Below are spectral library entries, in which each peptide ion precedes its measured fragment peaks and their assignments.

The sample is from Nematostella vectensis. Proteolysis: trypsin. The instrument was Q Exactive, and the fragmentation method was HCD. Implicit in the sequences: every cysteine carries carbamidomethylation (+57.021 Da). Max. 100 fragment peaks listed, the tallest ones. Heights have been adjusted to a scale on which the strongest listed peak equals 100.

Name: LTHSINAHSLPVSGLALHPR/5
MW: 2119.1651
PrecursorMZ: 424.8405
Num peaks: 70
147.113 17
166.086 4
169.134 6
175.119 19 y1
182.082 3
185.129 4
187.144 3 a2
199.180 27
201.123 3
203.134 3
204.134 3
205.118 7 y3²⁺
215.139 32 b2
227.175 3
231.115 3
233.129 13
233.165 73
235.107 5
242.149 5 GLA internal
243.134 27
258.145 18 SGL internal
261.124 3
261.160 14
272.171 31 y2
283.801 3
294.182 21
297.179 17 y5²⁺
300.156 3
310.178 4
314.168 4
322.185 5 ALH internal
329.182 4 SGLA internal
330.132 5
346.209 6
353.721 3 y6²⁺
358.759 3
360.225 3
365.173 6
382.233 5 y7²⁺
409.231 23 y3
412.289 5
433.252 4
437.731 11 b8²⁺
457.250 4
458.241 3
458.734 3
459.293 14
466.235 3
472.241 28 b9-H2O²⁺
478.306 5
481.245 35 b9²⁺
519.774 3
522.318 21 y4
523.796 5
524.283 5
528.780 37 b10-H2O²⁺
537.789 18 b10²⁺
558.300 6
570.327 5
579.789 17
588.334 100
593.354 30 y5
607.344 42
623.339 34
686.366 4
701.417 5
718.375 12
735.406 35
736.391 70
1226.061 4
Confidence: near certain

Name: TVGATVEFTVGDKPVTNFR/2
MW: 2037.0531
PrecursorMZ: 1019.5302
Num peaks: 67
140.047 6
165.406 4
173.129 24 a2
175.120 23 y1
185.219 5
201.123 25 b2
212.103 7 GAT-H2O internal
230.113 5 GAT internal
253.238 5
258.145 19 b3
301.188 9 a4
307.107 5
307.144 4
311.172 19 b4-H2O
322.187 6 y2
329.182 22 b4
330.167 6 TVE internal
383.231 8
384.222 4
394.210 18
398.242 17
399.239 8
412.220 36 b5-H2O
436.230 8 y3
493.279 30
501.301 9 a6
511.288 25 b6-H2O
512.282 5
529.301 10 b6
533.609 4
537.279 20 y4
541.264 10
544.318 5
613.326 5
621.325 8
640.331 26 b7-H2O
658.341 7 b7
688.324 7
690.861 8 y12²⁺
733.397 96 y6
755.391 9 y13²⁺
787.402 22 b8-H2O
804.914 19 y14²⁺
855.450 20 y15²⁺
861.491 100 y7
870.443 8
888.451 18 b9-H2O
891.475 8
910.991 5
919.475 58 y17²⁺
969.504 9
976.508 27 y8
997.519 7
1010.536 25 prec-H2O²⁺
1011.020 29 prec-NH3²⁺
1028.521 7
1028.987 6
1033.545 96 y9
1072.025 5
1132.614 50 y10
1224.676 6
1233.655 72 y11
1234.643 35
1380.727 57 y12
1509.766 72 y13
1608.839 24 y14
1748.786 6
Confidence: near certain

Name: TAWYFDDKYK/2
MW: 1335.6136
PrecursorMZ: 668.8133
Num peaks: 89
96.508 2
97.935 3
101.071 14
102.055 3
104.053 4
110.060 3
110.072 21
115.086 3
120.081 10 immonium F
127.087 5
129.102 39 y1-H2O
130.065 4
130.086 9 y1-NH3
131.118 5
132.081 4
136.076 15 immonium Y
138.055 4
143.118 3
145.097 37 a2
147.113 21 y1
159.079 4
159.092 100 immonium W
168.065 3
170.060 3
173.092 21 b2
175.119 9
175.697 2
177.102 6
187.087 5
187.108 2
198.813 2
217.081 18
225.124 4
226.118 3
226.154 4
237.134 2
242.150 15
242.185 3
244.129 5
245.077 51
258.123 3
266.078 3
284.088 3
293.130 3
294.828 2
305.129 4
310.176 5 y2
314.135 2
322.155 21
327.172 4
350.148 4
359.170 16 b3
360.028 4
401.167 11
426.242 15
427.246 20
438.272 4 y3
468.220 4
503.248 10
506.224 3 FDDK internal
507.243 4
546.823 14
553.298 3 y4
560.773 3
565.254 3
567.282 4
574.260 11 y8-NH3²⁺
574.757 14 y8-NH3²⁺ 13C
582.773 11 y8²⁺
601.258 3
640.425 15
647.812 4
651.391 6
659.828 3
736.440 9
769.361 9
794.391 5
815.395 34 y6
823.470 23
851.341 4
868.435 11
890.440 3
936.552 4
964.425 4
978.458 33 y7
993.568 25
1005.480 9
1095.467 17
1164.526 14 y8
Confidence: near certain

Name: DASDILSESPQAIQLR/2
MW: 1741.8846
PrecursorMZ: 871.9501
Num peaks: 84
120.081 10
125.401 4
129.103 20
130.086 2
133.043 9
136.076 11
147.112 3
154.969 2
159.077 10 a2
159.093 3
171.113 2
175.119 20 y1
185.092 3 SP internal
187.071 28 b2
199.180 3 IL-CO internal
201.123 5 LS internal
216.099 3
217.083 2 SE internal
226.118 3 PQ internal
227.176 3 IL internal
229.117 8 DI internal
231.098 3
242.150 3 IQ internal
242.191 2
245.076 3
255.133 3
256.090 2 b3-H2O
274.102 10 b3
276.064 5
288.203 12 y2
316.151 3 SDI internal
338.182 3
342.164 3
342.202 3 DIL internal
371.119 18 b4-H2O
371.171 7
387.187 5 ASDI internal
389.130 57 b4
394.174 3
413.170 3
416.261 23 y3
430.139 3
447.163 2
457.195 5
474.219 19 a5
484.206 9 b5-H2O
500.268 3
502.214 34 b5
524.261 4
529.346 8 y4
587.194 4
587.306 3 a6
597.286 3 b6-H2O
600.376 2
605.796 2
615.300 11 b6
619.296 2
656.202 2
690.286 3
691.273 3
700.275 2
702.332 5 b7
708.294 11
794.309 3
807.358 5
825.495 67 y7
849.886 8
862.889 10
863.429 3 prec-NH3²⁺
886.443 8
894.949 3
905.461 50
912.524 62 y8
1041.569 34 y9
1052.521 18
1098.582 5
1128.601 100 y10
1181.578 8
1209.745 3
1241.683 58 y11
1261.648 10
1295.615 9
1296.622 12
1354.761 4 y12
Confidence: near certain

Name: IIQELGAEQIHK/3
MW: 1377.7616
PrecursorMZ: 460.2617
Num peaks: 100
97.933 3
101.071 12 immonium Q
102.055 9 immonium E
104.053 17
110.072 25 immonium H
120.081 15
127.087 7
129.066 6
129.102 64 y1-H2O
130.087 13 y1-NH3
136.076 10
141.066 3
141.102 12
147.113 21 y1
158.092 2
167.081 3
169.097 17
173.128 27
175.120 15
183.112 2
185.092 7
186.088 3
186.124 100
187.144 5
197.129 3
199.180 48 a2
201.124 11
203.122 3
213.086 9
214.118 32
214.154 2
215.103 3
215.139 8
225.123 2
227.176 9 b2
230.113 3
233.150 3
235.120 3
240.098 6 GAE-H2O internal
242.150 7 LGA internal
244.165 6
246.182 3
251.150 3
254.652 6 y4-NH3²⁺
258.108 13 GAE internal
264.639 3
266.161 6 y2-H2O
268.651 2
284.171 11 y2
300.158 5
314.154 3
326.171 6
336.166 5
345.157 10
354.165 8
371.193 8 IQE internal
379.205 3
389.249 5
391.711 9 y7²⁺
396.677 3
397.256 2 y3
408.225 3
409.736 8
411.188 6
421.204 7
445.230 6
448.249 6 y8²⁺
451.238 2
455.715 6
462.255 3
464.718 3
466.280 12
475.324 5
475.706 2
476.282 23
499.251 2
503.764 6 y9-H2O²⁺
525.315 2 y4
546.291 8
558.795 3
559.288 3
567.799 24 y10-H2O²⁺
575.353 36
596.820 10
604.368 5
605.352 2
627.303 5
634.338 2
654.353 11 y5
655.344 2
689.374 3
695.393 3
703.435 2
706.391 97
719.374 9
725.394 3 y6
782.417 19 y7
815.446 10
895.493 11 y8
1024.538 6 y9
Confidence: near certain